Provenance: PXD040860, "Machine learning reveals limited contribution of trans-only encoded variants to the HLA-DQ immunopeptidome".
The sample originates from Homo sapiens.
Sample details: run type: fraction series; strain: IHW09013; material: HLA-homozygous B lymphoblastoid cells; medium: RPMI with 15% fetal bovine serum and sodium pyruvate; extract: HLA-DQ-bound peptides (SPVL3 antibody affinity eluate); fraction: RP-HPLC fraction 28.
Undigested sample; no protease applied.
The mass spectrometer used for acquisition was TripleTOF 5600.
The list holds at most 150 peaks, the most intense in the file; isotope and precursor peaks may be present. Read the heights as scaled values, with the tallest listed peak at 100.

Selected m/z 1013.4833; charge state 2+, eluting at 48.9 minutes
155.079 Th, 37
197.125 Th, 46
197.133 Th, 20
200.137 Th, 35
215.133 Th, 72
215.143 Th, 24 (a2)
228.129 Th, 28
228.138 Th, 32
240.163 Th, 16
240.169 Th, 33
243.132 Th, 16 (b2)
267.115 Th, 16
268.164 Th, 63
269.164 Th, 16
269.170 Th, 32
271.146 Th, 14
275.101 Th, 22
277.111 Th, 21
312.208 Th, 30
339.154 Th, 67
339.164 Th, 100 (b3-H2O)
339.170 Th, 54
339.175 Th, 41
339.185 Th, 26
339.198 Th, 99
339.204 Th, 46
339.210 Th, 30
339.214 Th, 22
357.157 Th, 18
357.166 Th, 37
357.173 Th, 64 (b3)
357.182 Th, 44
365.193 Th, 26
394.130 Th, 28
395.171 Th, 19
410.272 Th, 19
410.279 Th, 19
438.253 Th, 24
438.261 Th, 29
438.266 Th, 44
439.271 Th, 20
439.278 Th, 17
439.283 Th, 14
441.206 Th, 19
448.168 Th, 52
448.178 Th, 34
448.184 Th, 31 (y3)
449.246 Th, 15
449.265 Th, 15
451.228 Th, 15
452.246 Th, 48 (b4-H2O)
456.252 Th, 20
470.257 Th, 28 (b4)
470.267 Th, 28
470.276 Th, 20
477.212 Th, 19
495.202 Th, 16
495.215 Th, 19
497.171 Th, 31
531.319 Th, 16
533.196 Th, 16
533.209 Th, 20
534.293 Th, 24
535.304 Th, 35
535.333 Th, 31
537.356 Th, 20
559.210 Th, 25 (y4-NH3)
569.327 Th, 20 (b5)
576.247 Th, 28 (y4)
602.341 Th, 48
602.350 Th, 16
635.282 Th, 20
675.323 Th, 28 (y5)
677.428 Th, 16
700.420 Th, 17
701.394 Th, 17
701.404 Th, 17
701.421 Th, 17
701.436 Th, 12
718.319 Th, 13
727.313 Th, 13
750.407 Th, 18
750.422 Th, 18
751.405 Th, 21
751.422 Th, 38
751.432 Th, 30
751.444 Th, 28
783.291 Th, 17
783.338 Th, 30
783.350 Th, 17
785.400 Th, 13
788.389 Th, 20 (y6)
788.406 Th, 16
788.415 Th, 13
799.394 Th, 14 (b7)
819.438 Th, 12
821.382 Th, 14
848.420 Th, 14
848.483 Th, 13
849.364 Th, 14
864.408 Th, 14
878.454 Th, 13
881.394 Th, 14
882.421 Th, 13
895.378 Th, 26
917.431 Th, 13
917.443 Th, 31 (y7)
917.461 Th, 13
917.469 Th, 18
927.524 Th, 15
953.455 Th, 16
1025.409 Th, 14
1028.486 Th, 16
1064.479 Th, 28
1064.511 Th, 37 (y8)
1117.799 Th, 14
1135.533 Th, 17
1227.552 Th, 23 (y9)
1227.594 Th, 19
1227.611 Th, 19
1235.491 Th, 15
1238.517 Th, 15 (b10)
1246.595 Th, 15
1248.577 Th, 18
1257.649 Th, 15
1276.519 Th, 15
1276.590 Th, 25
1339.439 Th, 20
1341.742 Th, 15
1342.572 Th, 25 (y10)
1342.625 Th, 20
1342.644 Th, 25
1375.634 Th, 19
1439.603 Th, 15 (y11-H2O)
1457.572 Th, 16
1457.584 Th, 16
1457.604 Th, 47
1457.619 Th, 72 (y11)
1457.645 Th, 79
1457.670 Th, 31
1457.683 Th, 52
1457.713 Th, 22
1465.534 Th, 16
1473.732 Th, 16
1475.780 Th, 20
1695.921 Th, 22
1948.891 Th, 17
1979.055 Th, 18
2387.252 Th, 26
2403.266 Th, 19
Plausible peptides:
1. EINLVDDYFELVQHEY [99%]
Molecular formula: C93H132N20O31
Error: +7.6 ppm
Bonds covered: 12 of 15
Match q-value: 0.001
Protein match: Tumor necrosis factor alpha-induced protein 3 (TNFAIP3, P21580)
Position in protein: 338-353
Protein's organism: Homo sapiens
Observed mass: 2024.952 Da
Order not shown by the fragments: E1-I2, H14-Y16